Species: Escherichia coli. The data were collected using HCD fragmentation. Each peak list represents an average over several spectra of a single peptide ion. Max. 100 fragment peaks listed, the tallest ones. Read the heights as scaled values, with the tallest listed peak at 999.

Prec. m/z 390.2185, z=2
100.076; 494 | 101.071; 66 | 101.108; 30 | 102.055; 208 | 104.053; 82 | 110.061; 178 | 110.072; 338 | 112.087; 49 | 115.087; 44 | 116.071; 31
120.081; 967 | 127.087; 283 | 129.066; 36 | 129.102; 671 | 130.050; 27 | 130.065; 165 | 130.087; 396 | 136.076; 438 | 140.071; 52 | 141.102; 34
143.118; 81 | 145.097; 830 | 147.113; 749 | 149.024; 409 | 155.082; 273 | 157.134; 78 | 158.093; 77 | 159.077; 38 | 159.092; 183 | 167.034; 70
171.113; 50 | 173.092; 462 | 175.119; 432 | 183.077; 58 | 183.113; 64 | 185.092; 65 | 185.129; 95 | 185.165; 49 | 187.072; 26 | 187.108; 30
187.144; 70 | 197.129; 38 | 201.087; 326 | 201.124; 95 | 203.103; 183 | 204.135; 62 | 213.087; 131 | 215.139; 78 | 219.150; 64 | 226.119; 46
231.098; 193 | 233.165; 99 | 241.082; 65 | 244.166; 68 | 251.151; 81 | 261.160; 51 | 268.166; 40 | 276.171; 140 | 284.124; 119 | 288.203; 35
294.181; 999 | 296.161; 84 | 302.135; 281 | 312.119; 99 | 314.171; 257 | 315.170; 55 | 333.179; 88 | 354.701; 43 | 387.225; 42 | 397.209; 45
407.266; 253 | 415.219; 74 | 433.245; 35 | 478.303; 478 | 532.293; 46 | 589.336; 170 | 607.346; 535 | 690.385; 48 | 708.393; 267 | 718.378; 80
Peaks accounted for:
| m/z | ion |
|---|---|
| 294.181 | y2 |
| 120.081 | F immonium |
| 145.097 | a2 |
| 147.113 | y1 |
| 129.102 | y1-H2O |
| 607.346 | y5 |
| 478.303 | y4 |
| 173.092 | b2 |
| 130.087 | y1-NH3 |
| 201.087 | internal EA |
| 302.135 | b3 |
| 155.082 | b2-H2O |
| 708.393 | y6 |
| 314.171 | internal EAL |
| 407.266 | y3 |
| 102.055 | E immonium |
| 231.098 | internal TE |
| 203.103 | internal TE-CO |
| 589.336 | y5-H2O |
| 276.171 | y2-H2O |
| 213.087 | internal TE-H2O |
| 284.124 | b3-H2O |
| 233.165 | internal LF-CO |
| 185.129 | internal AL |
| 296.161 | internal EAL-H2O |
| 157.134 | internal AL-CO |
| 415.219 | internal TEAL |
| 183.077 | internal EA-H2O |
| 315.170 | internal EAL M+1 |
| 261.160 | internal LF |
| 690.385 | y6-H2O |
| 354.701 | y6 2+ |
| 101.108 | K immonium |
Plausible peptides: {"ATEALFK": "confident, 99%"}
PTMs: none
Formula: C36H58N8O11
Bond coverage: 6 of 6
Taxon: Escherichia coli